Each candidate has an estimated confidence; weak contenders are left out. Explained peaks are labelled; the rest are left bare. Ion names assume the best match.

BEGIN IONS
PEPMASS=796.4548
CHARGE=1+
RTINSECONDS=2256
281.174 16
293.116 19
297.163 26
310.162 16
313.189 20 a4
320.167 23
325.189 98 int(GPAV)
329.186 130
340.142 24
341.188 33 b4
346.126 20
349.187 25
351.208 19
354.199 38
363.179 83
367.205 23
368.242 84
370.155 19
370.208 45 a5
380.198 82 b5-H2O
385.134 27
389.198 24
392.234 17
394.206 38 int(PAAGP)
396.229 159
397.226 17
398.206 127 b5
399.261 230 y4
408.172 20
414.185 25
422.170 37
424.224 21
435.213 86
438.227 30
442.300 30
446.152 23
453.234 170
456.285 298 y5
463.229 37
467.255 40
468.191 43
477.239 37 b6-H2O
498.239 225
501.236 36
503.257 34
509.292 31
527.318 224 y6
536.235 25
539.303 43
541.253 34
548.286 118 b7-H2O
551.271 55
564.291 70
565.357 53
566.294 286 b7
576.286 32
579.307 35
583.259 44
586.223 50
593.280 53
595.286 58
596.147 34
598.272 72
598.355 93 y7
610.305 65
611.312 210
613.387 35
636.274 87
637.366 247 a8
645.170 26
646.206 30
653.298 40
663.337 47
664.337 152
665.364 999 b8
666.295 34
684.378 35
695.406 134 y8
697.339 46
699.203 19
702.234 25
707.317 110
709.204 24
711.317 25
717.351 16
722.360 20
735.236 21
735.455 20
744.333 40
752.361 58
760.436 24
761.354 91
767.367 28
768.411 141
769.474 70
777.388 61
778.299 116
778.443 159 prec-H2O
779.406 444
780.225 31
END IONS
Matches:
1. TPAAGPAVL - near certain
PTMs: none
Elemental formula: C36H61N9O11
Bonds covered: 7 of 8
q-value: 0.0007
From protein: Maestro heat-like repeat-containing protein family member 1 (MROH1, Q8NDA8)
Position in protein: 1209-1217
Taxon: Homo sapiens
Residues the ladder does not order: P6-A7

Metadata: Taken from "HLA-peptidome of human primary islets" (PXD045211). The material is from Homo sapiens. Sample details: material: pancreatic islets; clinical group: non-diabetic donor; treatment: none (untreated); extract: HLA class I-bound peptides (W6/32 immunoprecipitation). The analysis was done without digesting the sample with a protease. Spectrometer: timsTOF SCP.